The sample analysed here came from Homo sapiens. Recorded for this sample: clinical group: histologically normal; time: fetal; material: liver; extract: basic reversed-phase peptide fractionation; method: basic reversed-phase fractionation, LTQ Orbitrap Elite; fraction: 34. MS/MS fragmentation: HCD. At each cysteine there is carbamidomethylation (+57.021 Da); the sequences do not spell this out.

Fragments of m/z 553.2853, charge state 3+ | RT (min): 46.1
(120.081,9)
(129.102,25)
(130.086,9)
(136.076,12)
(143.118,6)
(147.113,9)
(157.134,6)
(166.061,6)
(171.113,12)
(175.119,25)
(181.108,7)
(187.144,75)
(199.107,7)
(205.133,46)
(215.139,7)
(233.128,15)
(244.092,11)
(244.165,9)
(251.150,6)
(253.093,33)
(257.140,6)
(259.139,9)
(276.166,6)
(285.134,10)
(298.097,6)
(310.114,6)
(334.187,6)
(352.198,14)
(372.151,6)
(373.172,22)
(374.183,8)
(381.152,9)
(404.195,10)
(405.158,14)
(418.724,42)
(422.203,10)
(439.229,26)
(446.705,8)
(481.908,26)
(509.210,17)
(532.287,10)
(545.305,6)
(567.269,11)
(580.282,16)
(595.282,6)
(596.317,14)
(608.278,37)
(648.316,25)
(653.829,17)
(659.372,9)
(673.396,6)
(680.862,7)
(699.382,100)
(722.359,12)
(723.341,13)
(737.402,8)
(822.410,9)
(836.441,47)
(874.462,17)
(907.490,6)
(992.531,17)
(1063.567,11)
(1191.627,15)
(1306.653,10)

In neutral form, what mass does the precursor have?
By the relation M = (m/z − 1.00728) × 3, M is 1656.834 Da.

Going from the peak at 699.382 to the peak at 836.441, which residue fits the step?
The difference is 137.059, which corresponds to histidine (H), residue mass 137.059.

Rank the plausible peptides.
TIHDGAAGVHFIYTR (confidence 0.99)

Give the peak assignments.
699.382 y5, 187.144 a2, 836.441 y6, 418.724 y6++, 253.093 internal HD, 481.908 y13+++, 439.229 y3, 175.119 y1, 653.829 y12++, 992.531 y8, 1191.627 y11, 352.198 b3, 596.317 y11++, 723.341 b8, 722.359 y13++, 136.076 immonium Y, 244.092 internal DGA, 1063.567 y9, 422.203 y3-NH3, 1306.653 y12, 532.287 y9++, 285.134 internal HF, 381.152 internal HDGA, 822.410 b9, 120.081 immonium F, 259.139 y2-NH3, 215.139 b2, 257.140 internal HF-CO, 251.150 internal IH, 595.282 b6, 276.166 y2, 334.187 b3-H2O, 310.114 internal HDG